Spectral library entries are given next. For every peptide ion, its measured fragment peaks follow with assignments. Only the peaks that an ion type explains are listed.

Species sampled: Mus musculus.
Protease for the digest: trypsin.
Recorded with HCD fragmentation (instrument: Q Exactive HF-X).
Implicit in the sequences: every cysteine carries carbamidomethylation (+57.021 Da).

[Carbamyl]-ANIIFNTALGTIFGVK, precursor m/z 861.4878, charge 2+
115.0511 [14] "b1"
129.1031 [14] "y1-H2O"
147.1134 [23] "y1"
229.0938 [60] "b2"
314.1826 [53] "a3"
342.1773 [100] "b3"
450.2701 [20] "y4"
455.2621 [30] "b4"
721.4336 [25] "y7"
834.5002 [20] "y8"
1006.5894 [16] "y10"
1120.6499 [19] "y11"
1267.6812 [45] "y12"
1380.7842 [21] "y13"
ID confidence: probable